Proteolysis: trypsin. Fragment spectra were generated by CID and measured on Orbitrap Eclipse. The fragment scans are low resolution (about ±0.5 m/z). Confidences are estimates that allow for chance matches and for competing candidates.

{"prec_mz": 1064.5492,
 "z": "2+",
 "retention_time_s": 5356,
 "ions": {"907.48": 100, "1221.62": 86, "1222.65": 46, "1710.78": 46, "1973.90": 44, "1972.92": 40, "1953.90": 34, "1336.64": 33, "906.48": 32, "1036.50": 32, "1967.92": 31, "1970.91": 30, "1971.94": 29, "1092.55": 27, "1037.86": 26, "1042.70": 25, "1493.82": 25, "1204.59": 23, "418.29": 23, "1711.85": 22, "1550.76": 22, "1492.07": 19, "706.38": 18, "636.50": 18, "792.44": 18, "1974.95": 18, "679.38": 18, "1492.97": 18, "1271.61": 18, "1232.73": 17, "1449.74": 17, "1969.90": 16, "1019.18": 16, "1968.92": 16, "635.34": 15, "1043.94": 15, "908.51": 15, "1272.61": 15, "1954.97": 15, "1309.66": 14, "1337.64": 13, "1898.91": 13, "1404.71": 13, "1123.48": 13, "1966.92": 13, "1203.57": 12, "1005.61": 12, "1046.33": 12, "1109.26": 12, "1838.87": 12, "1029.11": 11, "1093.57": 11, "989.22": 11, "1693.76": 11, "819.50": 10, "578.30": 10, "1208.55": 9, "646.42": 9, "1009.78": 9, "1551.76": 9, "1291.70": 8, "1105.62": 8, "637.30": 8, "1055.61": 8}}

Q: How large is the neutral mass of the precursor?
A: (m/z − 1.00728) × 2 = 2127.084 Da.

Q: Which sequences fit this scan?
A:
1. (tmtpro)-LC(cam)TLDESVSLATMIDR, probability 0.99

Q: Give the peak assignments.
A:
- 907.48: b_5
- 1221.62: y_11
- 1710.78: y_15
- 1953.90: b_15
- 1336.64: y_12
- 906.48: y_8
- 1036.50: b_6
- 1092.55: y_10
- 1493.82: b_11
- 1204.59: b_8-H2O or y_11-NH3
- 418.29: b_1
- 1711.85: y_15 isotope
- 1550.76: y_14
- 706.38: y_6
- 792.44: b_4
- 679.38: b_3
- 1449.74: y_13
- 635.34: y_5
- 908.51: b_5 isotope
- 1954.97: b_15 isotope
- 1309.66: b_9
- 1337.64: y_12 isotope
- 1404.71: b_10-H2O
- 1123.48: b_7
- 1203.57: y_11-H2O
- 1005.61: y_9
- 1838.87: b_14
- 1093.57: y_10 isotope
- 1693.76: y_15-NH3
- 819.50: y_7
- 578.30: b_2
- 1551.76: y_14 isotope
- 1291.70: b_9-H2O
- 1105.62: b_7-H2O
- 1055.61: prec-H2O 2+

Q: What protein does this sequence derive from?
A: NIF3-like protein 1 (NIF3L1, Q9GZT8), residues 253 to 268.